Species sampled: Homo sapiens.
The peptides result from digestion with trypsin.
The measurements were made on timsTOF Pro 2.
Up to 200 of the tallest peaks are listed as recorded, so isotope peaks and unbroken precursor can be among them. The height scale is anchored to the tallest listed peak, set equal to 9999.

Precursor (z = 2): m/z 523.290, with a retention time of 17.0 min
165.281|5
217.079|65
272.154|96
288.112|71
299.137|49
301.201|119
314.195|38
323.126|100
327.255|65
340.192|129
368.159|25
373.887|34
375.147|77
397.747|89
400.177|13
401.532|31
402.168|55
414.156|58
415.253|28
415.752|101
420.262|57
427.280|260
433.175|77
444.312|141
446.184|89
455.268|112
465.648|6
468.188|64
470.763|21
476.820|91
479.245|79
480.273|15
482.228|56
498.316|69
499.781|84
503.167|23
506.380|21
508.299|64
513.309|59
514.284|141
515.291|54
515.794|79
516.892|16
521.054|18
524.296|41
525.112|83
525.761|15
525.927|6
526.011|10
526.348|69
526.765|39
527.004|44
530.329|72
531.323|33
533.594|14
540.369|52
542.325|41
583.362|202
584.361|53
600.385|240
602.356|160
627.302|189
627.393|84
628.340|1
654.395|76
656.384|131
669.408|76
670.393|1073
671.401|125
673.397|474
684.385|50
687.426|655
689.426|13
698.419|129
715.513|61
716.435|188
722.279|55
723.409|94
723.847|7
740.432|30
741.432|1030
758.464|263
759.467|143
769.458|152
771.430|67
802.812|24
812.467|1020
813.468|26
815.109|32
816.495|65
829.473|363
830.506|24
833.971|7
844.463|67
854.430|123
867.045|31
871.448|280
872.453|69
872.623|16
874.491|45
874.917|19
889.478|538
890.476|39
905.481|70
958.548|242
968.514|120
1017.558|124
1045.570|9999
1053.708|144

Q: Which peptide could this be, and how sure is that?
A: SEAASGVLRR, very high, 99%

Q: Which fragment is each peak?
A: {"444.31": "y3", "600.39": "y5", "687.43": "y6", "758.46": "y7", "415.25": "y8++", "958.55": "y9", "217.08": "b2", "446.18": "b5", "871.45": "b9", "314.20": "y2-NH3", "427.28": "y3-NH3", "526.35": "y4-NH3", "583.36": "y5-NH3", "669.41": "y6-H2O", "670.39": "y6-NH3", "741.43": "y7-NH3", "812.47": "y8-NH3", "470.76": "y9-H2O++", "854.43": "b9-NH3", "514.28": "p-H2O++", "1045.57": "p", "584.36": "y5-NH3 isotope", "671.40": "y6-NH3 isotope", "759.47": "y7 isotope", "813.47": "y8-NH3 isotope", "872.45": "b9 isotope"}